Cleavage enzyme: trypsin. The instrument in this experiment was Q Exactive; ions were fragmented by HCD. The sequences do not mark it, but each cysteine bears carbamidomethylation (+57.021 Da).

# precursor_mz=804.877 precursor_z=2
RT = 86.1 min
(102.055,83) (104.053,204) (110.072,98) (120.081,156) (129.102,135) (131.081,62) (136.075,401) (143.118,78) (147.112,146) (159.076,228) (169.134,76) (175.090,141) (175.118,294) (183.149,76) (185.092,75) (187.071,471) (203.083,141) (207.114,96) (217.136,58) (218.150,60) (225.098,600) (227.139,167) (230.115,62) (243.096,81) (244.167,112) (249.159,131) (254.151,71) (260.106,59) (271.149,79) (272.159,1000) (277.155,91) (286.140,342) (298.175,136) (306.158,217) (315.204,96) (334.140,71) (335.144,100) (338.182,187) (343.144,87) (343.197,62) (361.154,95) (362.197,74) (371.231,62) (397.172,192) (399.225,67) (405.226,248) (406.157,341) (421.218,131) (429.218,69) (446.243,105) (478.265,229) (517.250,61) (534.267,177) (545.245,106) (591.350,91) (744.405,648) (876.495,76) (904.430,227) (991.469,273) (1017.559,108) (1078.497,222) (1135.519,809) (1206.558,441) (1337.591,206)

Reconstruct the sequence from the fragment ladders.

The precursor is at m/z 804.877, its charge is 2+, and its neutral mass is 1607.739 Da.

y fragments, read from the C-terminus, starting with one water and one proton (19.018):
y1 175.118: +156.100 = R
y2 306.158: +131.040 = M
y3 405.226: +99.068 = V
y4 534.267: +129.041 = E
y6 744.405: +210.138 = a gap that fits L/I + P (order open)
y7 904.430: +160.025 = C(+57.02)
y8 991.469: +87.039 = S
y9 1078.497: +87.028 = S
y10 1135.519: +57.022 = G
y11 1206.558: +71.039 = A
y12 1337.591: +131.033 = M
Remaining mass between the last y ion and MH+: 271.16 = a stretch that the mass alone does not identify

b series, N-terminal residue first, counted from a proton (1.007):
b2 159.076: +158.069 = a gap that fits A + S, or G + T (order open)
b3 272.159: +113.083 = L/I

Partial sequence: <gap 158.069>LMAGSSC<gap 210.138>EVMR. Read L as L or I.

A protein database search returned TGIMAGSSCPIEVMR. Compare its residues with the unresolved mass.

Gap 158.069 -> TG (158.069)
Gap 210.138 -> PI (210.137)
The peptide's calculated mass is 1607.747 Da.

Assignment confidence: high, 99%
Peak identities:
immonium E 102.055
immonium M 104.053
a2 131.081
b2 159.076
internal MA-CO 175.090
y1 175.118
internal MA 203.083
a3 244.167
b3-H2O 254.151
internal MAG 260.106
b3 272.159
y2 306.158
y3 405.226
y4 534.267
y6 744.405
y7 904.430
y8 991.469
y9 1078.497
y10 1135.519
y11 1206.558
y12 1337.591